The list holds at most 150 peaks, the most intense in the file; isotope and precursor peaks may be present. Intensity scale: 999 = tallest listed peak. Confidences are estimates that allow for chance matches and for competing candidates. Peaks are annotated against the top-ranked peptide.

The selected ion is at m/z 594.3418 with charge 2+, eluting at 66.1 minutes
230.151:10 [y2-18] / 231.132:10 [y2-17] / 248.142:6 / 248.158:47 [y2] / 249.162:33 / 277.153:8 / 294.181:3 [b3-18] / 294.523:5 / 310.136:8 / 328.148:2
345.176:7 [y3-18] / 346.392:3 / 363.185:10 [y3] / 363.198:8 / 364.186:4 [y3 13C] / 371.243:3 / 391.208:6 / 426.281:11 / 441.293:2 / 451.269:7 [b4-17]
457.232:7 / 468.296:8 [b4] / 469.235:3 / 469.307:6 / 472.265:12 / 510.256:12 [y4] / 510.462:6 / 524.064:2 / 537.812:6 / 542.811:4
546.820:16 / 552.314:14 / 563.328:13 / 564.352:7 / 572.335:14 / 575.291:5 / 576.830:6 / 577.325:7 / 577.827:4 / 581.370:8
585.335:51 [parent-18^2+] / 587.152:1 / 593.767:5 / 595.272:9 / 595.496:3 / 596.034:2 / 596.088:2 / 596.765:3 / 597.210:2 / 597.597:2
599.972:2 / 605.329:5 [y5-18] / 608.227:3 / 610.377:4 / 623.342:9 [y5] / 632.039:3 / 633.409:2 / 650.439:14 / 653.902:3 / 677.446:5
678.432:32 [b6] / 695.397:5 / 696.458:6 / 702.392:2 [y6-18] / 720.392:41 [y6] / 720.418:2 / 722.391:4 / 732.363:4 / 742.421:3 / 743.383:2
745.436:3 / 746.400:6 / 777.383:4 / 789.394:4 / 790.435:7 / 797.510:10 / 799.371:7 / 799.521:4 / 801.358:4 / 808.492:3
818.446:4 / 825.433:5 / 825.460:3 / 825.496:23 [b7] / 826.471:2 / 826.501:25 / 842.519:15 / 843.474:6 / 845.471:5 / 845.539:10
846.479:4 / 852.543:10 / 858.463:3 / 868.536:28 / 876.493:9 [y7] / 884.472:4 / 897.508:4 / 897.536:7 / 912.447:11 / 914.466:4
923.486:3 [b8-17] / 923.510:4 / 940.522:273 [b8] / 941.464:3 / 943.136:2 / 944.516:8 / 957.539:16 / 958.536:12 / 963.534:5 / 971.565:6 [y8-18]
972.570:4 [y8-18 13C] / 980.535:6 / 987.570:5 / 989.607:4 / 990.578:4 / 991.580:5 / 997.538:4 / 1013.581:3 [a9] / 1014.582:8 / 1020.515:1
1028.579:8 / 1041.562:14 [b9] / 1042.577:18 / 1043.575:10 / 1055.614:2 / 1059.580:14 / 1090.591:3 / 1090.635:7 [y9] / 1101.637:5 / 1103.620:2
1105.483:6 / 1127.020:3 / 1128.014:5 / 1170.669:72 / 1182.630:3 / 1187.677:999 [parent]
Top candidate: PTIRPIFDTK 99%
Modifications: none; Error: -1.6 ppm; Backbone bonds with an ion: 8 of 9; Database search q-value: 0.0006; Neutral mass: 1186.669 Da

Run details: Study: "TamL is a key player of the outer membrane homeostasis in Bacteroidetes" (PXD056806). Source organism: Flavobacterium johnsoniae. Protease used: trypsin. The peptides were measured on timsTOF Pro.